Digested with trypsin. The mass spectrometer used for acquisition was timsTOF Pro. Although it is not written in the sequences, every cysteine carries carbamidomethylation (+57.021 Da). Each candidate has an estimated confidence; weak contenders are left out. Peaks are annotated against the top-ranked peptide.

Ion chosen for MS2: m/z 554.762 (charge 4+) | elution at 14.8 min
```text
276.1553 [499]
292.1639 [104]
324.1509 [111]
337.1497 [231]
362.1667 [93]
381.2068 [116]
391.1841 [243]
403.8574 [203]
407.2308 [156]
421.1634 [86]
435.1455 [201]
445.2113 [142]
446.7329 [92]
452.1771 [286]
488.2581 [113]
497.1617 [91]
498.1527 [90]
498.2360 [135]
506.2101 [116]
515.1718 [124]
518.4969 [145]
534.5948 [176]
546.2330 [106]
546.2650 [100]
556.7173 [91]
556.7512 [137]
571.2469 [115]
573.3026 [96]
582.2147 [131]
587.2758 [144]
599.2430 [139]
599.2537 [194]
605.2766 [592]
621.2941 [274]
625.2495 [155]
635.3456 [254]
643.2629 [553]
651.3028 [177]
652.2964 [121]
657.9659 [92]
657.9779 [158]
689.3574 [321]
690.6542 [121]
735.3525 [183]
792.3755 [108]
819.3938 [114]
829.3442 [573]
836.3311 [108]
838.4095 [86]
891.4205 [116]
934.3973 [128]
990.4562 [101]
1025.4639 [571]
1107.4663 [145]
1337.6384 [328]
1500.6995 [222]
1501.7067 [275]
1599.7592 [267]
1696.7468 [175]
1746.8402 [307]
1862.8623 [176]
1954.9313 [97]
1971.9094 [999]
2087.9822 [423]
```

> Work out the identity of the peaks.
m/z 276.1553: y2 +EK
m/z 391.1841: y3 +D
m/z 506.2101: y4 +D
m/z 643.2629: y5 +H
m/z 829.3442: y6 +W
m/z 1025.4639: y8 +PV
m/z 556.7512: y9^2+ +S
m/z 605.2766: y10^2+ +P
m/z 403.8574: y10^3+
m/z 1337.6384: y11 +K
m/z 1500.6995: y12 +Y
m/z 1599.7592: y13 +V
m/z 1746.8402: y14 +F
m/z 621.2941: y15^3+ +D
m/z 498.2360: y16^4+ +Q
m/z 690.6542: b17^3+
m/z 625.2495: y5-18
m/z 1971.9094: y16-18
m/z 337.1497: b3-18
m/z 452.1771: b4-18
m/z 599.2430: b5-18
m/z 990.4562: b8-17
m/z 587.2758: b10-18^2+
m/z 292.1639: int. YK
m/z 362.1667: int. DFV
m/z 497.1617: int. HDDE
m/z 1501.7067: y12 13C

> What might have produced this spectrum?
EPQDFVYKPSPVWHDDEK (0.99)